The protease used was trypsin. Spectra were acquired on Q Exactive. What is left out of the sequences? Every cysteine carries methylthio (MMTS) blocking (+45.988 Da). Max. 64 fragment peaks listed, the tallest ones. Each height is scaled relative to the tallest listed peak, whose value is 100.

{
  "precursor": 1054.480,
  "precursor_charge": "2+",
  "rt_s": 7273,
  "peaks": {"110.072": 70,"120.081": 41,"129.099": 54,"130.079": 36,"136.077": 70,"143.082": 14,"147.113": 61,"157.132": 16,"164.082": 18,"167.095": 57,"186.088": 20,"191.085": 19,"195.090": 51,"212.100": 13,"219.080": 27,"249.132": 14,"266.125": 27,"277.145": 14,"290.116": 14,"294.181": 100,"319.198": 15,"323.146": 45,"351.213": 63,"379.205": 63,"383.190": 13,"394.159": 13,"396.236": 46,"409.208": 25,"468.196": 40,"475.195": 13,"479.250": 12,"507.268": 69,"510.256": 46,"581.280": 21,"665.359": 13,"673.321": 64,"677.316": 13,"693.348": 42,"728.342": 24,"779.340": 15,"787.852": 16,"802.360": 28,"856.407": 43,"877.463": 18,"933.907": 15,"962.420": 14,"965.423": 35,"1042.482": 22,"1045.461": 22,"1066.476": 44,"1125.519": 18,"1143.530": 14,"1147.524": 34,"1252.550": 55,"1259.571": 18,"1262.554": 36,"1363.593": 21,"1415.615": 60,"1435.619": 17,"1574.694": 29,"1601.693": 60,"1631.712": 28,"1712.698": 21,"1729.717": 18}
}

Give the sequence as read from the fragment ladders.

The 2+ precursor ion, m/z 1054.480, has neutral mass 2106.945 Da.

The y ions, taken from the C-terminus, build up from water plus a proton (19.018):
y1 147.113: +128.095 = K
y2 294.181: +147.068 = F
y3 409.208: +115.027 = D
y4 510.256: +101.048 = T
y5 673.321: +163.065 = Y
y6 802.360: +129.039 = E
y7 965.423: +163.063 = Y
y8 1066.476: +101.053 = T
y9 1252.550: +186.074 = W
y10 1415.615: +163.065 = Y
y11 1601.693: +186.078 = W
From the final y ion to the whole peptide (MH+): 506.26 = unidentified residues

b series, read from the N-terminus, beginning at a proton (1.007):
b 379.205: +378.198 = unidentified residues
b 507.268: +128.063 = Q
b 693.348: +186.080 = W
b 856.407: +163.059 = Y
b 1042.482: +186.075 = W
b 1143.530: +101.048 = T

These singly charged ions give only part of the sequence: <gap 378.198>QWYWTYEYTDFK.

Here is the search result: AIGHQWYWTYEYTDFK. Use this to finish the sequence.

378.198 Da is AIGH, whose residues add up to 378.202.
Peptide mass: 2106.948 Da (calculated).

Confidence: almost certain
Identified fragments:
m/z 294.181: y2+
m/z 110.072: H immonium
m/z 136.077: Y immonium
m/z 507.268: b5+
m/z 673.321: y5+
m/z 351.213: a4+
m/z 379.205: b4+
m/z 147.113: y1+
m/z 1601.693: y11+
m/z 1415.615: y10+
m/z 1252.550: y9+
m/z 510.256: y4+
m/z 323.146: int. GHQ
m/z 1066.476: y8+
m/z 856.407: b7+
m/z 693.348: b6+
m/z 120.081: F immonium
m/z 965.423: y7+
m/z 802.360: y6+
m/z 266.125: int. HQ
m/z 409.208: y3+
m/z 1042.482: b8+
m/z 1125.519: b9-H2O+
m/z 157.132: a2+
m/z 933.907: y13++
m/z 1143.530: b9+
m/z 962.420: y14++
m/z 394.159: int. TYE